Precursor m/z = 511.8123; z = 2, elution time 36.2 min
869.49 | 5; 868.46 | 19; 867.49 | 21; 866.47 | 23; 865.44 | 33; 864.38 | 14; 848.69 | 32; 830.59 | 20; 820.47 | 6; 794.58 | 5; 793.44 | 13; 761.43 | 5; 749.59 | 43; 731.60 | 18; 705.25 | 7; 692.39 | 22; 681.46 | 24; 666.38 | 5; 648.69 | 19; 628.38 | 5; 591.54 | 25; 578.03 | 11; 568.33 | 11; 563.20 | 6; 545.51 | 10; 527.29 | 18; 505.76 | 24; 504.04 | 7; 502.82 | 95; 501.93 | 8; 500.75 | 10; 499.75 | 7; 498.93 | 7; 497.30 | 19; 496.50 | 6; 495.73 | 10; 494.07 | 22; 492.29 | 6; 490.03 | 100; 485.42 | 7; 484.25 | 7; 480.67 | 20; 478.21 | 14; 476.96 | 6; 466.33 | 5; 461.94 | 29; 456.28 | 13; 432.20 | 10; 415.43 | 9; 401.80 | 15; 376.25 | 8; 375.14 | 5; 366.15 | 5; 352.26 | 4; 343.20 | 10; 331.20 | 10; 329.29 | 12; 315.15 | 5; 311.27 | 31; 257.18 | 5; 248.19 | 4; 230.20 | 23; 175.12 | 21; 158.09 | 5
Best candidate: (+229.16)-TFIGTVR (confidence 99%)
Chemical formula: C44[13C]4H80N11[15N]O12
Calculated monoisotopic mass: 1021.6123 Da
Bond coverage: 6 of 6
Order not shown by the fragments: none
Fragment ions: prec-18^2+ = 502.82, b5 = 749.59, b6 = 848.69, b3 = 591.54, y6 = 692.39, y1 = 175.12, b6-18 = 830.59, b4 = 648.69, b5-18 = 731.60, b2 = 478.21, y5 = 545.51, b1 = 331.20, y4 = 432.20, y4-17 = 415.43

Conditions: The study covers Homo sapiens and Mus musculus. The study asks how loss or mutation of the proteasome shuttle UBQLN2, linked to familial ALS/FTD, changes the proteome of mouse neural tissue. This dataset is one TMT10-plex of hippocampus from Ubqln2 knockout and wild-type littermate male mice. It was split into 12 high-pH reversed-phase fractions, each analysed by SPS-MS3. Sample details: material: hippocampus; tmt channels: Ubqln2 knockout and wild type littermates mixed; method: TMT10-plex SPS-MS3, Orbitrap Fusion; fraction: 2. Enzyme: trypsin. Fragmentation technique: CID. Low-resolution MS/MS; allow 0.5 m/z on fragment masses.